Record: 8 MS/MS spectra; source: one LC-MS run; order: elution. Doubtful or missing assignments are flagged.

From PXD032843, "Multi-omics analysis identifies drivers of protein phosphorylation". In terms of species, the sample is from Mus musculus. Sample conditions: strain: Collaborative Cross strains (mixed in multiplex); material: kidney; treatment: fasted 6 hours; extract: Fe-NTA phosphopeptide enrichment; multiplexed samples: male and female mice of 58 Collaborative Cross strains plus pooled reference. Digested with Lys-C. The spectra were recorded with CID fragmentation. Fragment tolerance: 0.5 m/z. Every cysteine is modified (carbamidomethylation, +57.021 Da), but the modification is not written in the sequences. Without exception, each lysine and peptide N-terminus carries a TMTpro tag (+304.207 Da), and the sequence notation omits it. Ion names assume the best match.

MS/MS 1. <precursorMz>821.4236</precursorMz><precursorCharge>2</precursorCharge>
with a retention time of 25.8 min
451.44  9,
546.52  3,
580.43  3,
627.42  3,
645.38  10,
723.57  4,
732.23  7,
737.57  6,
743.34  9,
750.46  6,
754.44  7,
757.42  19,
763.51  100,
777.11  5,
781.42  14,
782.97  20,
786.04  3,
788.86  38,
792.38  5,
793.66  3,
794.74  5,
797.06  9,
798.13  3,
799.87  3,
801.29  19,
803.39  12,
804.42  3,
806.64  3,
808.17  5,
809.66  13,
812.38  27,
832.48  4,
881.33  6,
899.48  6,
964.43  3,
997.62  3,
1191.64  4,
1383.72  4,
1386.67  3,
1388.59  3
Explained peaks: 451.44 (y1) | 546.52 (b3) | 580.43 (y2) | 627.42 (b4-18) | 645.38 (b4) | 732.23 (b5) | 743.34 (y3) | 801.29 (b6-98) | 881.33 (b6-18) | 964.43 (b7-98) | 997.62 (y5) | 1191.64 (b8)
First choice: PGSVSS(ph)YEK
How sure: 85%
Could also be: PGSVS(ph)SYEK (prob. 15%)
These differ only in where the modification sits.
Precursor mass error: +1.1 ppm; From protein: Protein kinase C and casein kinase substrate in neurons 2 (Pacsin2, A0A2R8W6S4); Observed mass: 1640.833 Da; Order not fixed by the main ion series: P1-S3

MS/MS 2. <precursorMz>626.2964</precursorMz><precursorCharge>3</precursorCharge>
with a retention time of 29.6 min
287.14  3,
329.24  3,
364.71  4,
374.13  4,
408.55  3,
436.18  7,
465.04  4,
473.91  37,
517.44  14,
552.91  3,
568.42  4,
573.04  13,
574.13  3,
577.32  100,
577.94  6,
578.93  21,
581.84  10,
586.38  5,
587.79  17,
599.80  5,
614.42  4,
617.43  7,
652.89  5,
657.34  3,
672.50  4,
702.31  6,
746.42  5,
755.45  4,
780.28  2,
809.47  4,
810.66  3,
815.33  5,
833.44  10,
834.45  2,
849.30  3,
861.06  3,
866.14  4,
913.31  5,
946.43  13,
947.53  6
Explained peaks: 436.18 (y4) | 473.91 (y8^2+) | 517.44 (y9^2+) | 552.91 (y10^2+) | 672.50 (b10-98^2+) | 702.31 (y6) | 746.42 (b5-98) | 833.44 (b6-98) | 834.45 (b6-98 isotope) | 849.30 (y7) | 946.43 (y8) | 947.53 (y8 isotope)
First choice: TS(ph)LSASPFEHSSSR
How sure: 45%
Could also be: TSLS(ph)ASPFEHSSSR (prob. 30%); T(ph)SLSASPFEHSSSR (prob. 20%)
These differ only in where the modification sits.
From protein: InaD-like protein (Patj, Q63ZW7); Observed mass: 1875.867 Da

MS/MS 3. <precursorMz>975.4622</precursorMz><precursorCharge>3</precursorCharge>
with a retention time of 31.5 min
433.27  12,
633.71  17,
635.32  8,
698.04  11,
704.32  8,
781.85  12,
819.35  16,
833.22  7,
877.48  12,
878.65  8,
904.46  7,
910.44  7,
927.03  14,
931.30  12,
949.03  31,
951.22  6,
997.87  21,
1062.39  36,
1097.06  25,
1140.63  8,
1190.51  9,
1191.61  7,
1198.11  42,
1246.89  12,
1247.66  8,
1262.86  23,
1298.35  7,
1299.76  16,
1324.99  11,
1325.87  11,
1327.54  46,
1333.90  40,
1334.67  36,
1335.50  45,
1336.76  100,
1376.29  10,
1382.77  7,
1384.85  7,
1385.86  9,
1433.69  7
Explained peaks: 433.27 (y3) | 635.32 (y5) | 698.04 (y9-98^2+) | 704.32 (y6-98) | 781.85 (b12^2+) | 819.35 (y11-98^2+) | 833.22 (y7-98) | 877.48 (b6) | 878.65 (b6 isotope) | 931.30 (y7) | 997.87 (b13^2+) | 1062.39 (b14^2+) | 1097.06 (y16-98^2+ or b15-98^2+) | 1190.51 (b9) | 1191.61 (b9 isotope) | 1246.89 (b17^2+)
First choice: GGQSNEALELEEKES(ph)SDEER
How sure: 55%
Could also be: GGQSNEALELEEKESS(ph)DEER (prob. 30%)
These differ only in where the modification sits.
From protein: Small integral membrane protein 24 (Smim24, Q0VG18); Observed mass: 2923.365 Da

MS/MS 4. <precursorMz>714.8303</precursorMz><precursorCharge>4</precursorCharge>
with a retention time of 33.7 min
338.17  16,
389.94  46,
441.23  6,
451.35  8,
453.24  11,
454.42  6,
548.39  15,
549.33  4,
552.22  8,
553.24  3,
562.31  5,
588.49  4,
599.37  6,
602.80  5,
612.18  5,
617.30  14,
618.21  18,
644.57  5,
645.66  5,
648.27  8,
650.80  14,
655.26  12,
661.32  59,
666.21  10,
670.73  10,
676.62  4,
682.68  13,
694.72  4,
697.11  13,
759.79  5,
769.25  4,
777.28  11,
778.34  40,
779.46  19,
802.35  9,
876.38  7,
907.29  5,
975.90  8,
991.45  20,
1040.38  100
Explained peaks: 338.17 (y2) | 389.94 (y6^2+) | 453.24 (y3) | 552.22 (y4) | 553.24 (y4 isotope) | 645.66 (b9-98^2+) | 648.27 (b3) | 661.32 (y13^3+ or y14-98^3+) | 694.72 (b9^2+) | 777.28 (b4) | 778.34 (y6) | 779.46 (y6 isotope) | 876.38 (b5) | 975.90 (b11^2+) | 1040.38 (y14^2+ or b12^2+)
First choice: DEVEVS(ph)DDDEKEPEVDYR
How sure: 99%
Precursor mass error: +1.3 ppm; From protein: Myosin light chain kinase, smooth muscle (Mylk, Q6PDN3); Observed mass: 2855.292 Da; Order not fixed by the main ion series: D1-V3, S6-D9, E10-K11, P13-E14, Y17-R18

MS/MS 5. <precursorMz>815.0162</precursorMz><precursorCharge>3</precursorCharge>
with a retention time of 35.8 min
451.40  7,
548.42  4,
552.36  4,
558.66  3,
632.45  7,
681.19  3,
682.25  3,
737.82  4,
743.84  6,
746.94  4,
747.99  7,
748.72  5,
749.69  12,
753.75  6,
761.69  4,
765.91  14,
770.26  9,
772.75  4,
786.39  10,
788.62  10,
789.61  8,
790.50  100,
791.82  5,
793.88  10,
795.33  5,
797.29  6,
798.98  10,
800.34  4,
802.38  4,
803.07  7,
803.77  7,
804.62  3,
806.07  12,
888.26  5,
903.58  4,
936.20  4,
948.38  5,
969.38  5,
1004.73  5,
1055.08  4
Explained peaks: no ion series assigned
First choice: SDS(ph)DLLTCSPTEDATM(ox)GSR
How sure: 20%
Could also be: SDSDLLTCS(ph)PTEDATM(ox)GSR (prob. 15%); S(ph)DSDLLTCSPTEDATM(ox)GSR (prob. 15%)
These differ only in where the modification sits.
Observed mass: 2442.027 Da

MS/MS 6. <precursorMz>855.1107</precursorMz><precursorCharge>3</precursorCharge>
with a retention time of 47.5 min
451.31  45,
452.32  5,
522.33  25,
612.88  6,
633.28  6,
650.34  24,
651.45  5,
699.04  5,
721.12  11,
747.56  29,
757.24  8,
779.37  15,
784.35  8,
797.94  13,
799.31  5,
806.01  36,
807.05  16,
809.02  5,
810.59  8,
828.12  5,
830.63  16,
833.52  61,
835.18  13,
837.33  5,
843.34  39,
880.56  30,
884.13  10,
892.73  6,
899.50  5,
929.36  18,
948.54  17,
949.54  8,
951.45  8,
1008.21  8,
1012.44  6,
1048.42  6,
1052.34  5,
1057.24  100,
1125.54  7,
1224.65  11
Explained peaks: 451.31 (y1) | 452.32 (y1 isotope) | 522.33 (y2) | 633.28 (y3-17) | 650.34 (y3) | 651.45 (y3 isotope) | 721.12 (b10^2+) | 747.56 (b11-18^2+) | 779.37 (y4) | 797.94 (b12-18^2+) | 809.02 (y13-18^2+) | 833.52 (b13-18^2+) | 880.56 (y5) | 884.13 (b14-18^2+) | 929.36 (b5) | 948.54 (b15-18^2+) | 951.45 (y6) | 1008.21 (b17-98^2+) | 1012.44 (b16-18^2+) | 1057.24 (b17^2+) | 1125.54 (b7) | 1224.65 (y9 or b8)
First choice: SLS(ph)EQPVVDTATATEQAK
How sure: 75%
Could also be: S(ph)LSEQPVVDTATATEQAK (prob. 25%)
These differ only in where the modification sits.
From protein: Negative elongation factor E (Nelfe, P19426); Observed mass: 2562.310 Da

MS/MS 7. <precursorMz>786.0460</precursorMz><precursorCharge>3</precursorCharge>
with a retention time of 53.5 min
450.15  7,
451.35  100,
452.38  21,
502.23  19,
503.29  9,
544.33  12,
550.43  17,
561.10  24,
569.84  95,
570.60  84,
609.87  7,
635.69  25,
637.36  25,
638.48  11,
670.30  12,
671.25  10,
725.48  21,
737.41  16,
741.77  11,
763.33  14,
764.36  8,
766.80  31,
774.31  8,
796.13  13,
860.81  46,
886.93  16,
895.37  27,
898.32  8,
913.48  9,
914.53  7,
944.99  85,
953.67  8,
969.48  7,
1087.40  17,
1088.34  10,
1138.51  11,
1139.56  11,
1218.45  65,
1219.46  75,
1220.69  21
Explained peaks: 451.35 (y1) | 452.38 (y1 isotope) | 544.33 (b7^2+) | 550.43 (y2) | 569.84 (y7^2+) | 635.69 (y8^2+) | 637.36 (y3) | 638.48 (y3 isotope) | 763.33 (b5-98) | 764.36 (b5-98 isotope) | 796.13 (b11^2+) | 860.81 (b12^2+) | 913.48 (y5) | 1087.40 (b7) | 1088.34 (b7 isotope) | 1138.51 (y7) | 1218.45 (b8)
First choice: GACST(ph)PEMPQFESVK
How sure: 60%
Could also be: GACS(ph)TPEMPQFESVK (prob. 40%)
These differ only in where the modification sits.
From protein: Band 4.1-like protein 1 (Epb41l1, Q9Z2H5); Observed mass: 2355.116 Da

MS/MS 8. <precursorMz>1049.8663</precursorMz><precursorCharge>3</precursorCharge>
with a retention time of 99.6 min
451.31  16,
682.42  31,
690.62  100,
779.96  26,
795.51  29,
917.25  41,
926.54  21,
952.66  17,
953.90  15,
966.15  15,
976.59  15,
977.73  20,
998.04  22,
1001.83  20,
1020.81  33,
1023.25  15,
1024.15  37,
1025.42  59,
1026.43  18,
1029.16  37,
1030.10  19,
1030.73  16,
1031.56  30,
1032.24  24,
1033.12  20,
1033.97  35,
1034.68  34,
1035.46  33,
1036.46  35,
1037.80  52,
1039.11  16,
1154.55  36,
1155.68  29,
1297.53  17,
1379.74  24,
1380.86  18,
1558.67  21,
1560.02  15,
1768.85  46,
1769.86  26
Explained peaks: 682.42 (y6) | 690.62 (y12^2+) | 795.51 (y14^2+) | 917.25 (y16^2+) | 926.54 (y8) | 1024.15 (y18^2+) | 1154.55 (y10) | 1155.68 (y10 isotope) | 1297.53 (b9-18) | 1379.74 (y12) | 1380.86 (y12 isotope) | 1558.67 (b11) | 1768.85 (b13) | 1769.86 (b13 isotope)
First choice: ENSGS(ph)LETINEPIPQPMPFPPSIIR
How sure: 45%
Could also be: ENS(ph)GSLETINEPIPQPMPFPPSIIR (prob. 40%)
These differ only in where the modification sits.
From protein: Membrane-associated guanylate kinase, WW and PDZ domain-containing protein 3 (Magi3, Q9EQJ9); Observed mass: 3146.577 Da